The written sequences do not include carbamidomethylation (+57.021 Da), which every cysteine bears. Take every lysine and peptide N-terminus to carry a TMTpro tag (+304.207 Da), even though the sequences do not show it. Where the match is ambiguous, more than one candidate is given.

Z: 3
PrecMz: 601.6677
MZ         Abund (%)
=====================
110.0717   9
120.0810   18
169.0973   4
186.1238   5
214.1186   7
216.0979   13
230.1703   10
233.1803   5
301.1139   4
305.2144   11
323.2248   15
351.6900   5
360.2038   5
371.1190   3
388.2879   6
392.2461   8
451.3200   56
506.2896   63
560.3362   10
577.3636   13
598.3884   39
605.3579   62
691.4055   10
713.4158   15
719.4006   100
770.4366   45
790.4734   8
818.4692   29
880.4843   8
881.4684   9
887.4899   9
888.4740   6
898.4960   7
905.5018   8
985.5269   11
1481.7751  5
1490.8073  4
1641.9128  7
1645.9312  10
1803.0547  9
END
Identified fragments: b4 (719.4006), b2 (506.2896), b3 (605.3579), y1 (451.3200), y4 (770.4366), y2 (598.3884), b5 (818.4692), F immonium (120.0810), y3 (713.4158), int SQ (216.0979), a3 (577.3636), y6 (985.5269), whole tag (305.2144), a4 (691.4055), b6-H2O (887.4899), y5-NH3 (881.4684), y5-H2O (880.4843), b6 (905.5018), b1 (392.2461), a5 (790.4734), y5 (898.4960), int NV (214.1186), b6-NH3 (888.4740), int NV-CO (186.1238), int QGD (301.1139)
Best candidate: SNVNVSQGDFK
Probability correct: 0.99
Mods: only the fixed ones
Elemental formula: C66[13C]14H129N17[15N]4O25
From protein: Xin actin-binding repeat-containing protein 1-like (LOC103065898, A0A9F5MTW9)
Position in protein: 1663-1673
Measured neutral mass: 1801.981 Da
Order not shown by the fragments: none

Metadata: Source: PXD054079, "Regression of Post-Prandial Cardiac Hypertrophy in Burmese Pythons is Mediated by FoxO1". Organism(s): Python bivittatus. Conditions of this sample: material: heart ventricle tissue; mixed: pooled feeding timepoints (TMT multiplex). Digestion: trypsin. The instrument used was Q Exactive HF-X. Peaks come from MaxQuant's processed lists, in which most multiply charged fragments are given as 1+.